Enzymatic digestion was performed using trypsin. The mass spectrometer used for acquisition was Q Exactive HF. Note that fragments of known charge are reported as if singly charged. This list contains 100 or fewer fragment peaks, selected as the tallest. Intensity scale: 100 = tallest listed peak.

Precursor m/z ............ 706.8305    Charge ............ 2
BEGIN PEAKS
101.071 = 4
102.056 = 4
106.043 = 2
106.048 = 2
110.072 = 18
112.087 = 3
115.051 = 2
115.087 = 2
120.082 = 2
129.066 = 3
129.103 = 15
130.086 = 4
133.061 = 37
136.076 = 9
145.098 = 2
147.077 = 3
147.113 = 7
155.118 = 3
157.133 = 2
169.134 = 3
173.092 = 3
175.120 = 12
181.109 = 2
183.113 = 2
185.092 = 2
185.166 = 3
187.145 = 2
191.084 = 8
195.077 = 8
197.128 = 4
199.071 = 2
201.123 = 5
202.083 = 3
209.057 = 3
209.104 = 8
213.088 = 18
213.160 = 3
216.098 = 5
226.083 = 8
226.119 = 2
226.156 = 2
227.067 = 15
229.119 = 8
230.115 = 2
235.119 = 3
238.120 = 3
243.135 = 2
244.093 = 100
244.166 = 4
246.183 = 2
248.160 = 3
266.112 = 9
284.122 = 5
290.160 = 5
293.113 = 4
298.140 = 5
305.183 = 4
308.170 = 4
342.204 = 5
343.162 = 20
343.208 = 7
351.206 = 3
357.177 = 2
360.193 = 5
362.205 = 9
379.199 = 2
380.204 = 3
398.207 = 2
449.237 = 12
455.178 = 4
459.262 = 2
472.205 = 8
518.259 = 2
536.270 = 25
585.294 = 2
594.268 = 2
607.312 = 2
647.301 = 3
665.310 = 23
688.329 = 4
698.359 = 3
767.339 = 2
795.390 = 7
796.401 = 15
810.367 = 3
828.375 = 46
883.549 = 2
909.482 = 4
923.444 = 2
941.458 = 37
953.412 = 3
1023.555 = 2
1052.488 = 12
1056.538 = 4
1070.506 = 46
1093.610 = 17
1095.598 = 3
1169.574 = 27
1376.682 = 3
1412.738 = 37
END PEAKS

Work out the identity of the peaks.
147.113 → y1
248.160 → y2
305.183 → y3
362.205 → y4
449.237 → y5
536.270 → y6
665.310 → y7
828.375 → y8
941.458 → y9
1070.506 → y10
1169.574 → y11
244.093 → b2
343.162 → b3
472.205 → b4
585.294 → b5
129.103 → y1-18
130.086 → y1-17
518.259 → y6-18
647.301 → y7-18
810.367 → y8-18
923.444 → y9-18
1052.488 → y10-18
226.083 → b2-18
227.067 → b2-17
455.178 → b4-17
216.098 → a2
115.051 → int(GG)
201.123 → int(VE-28)
202.083 → int(SGG)
229.119 → int(VE)
243.135 → int(EL)
293.113 → int(YE)
342.204 → int(VEL)
357.177 → int(QVE)
101.071 → immonium Q
102.056 → immonium E
136.076 → immonium Y

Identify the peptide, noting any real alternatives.
DQVELYESSGGTK (confidence 99%)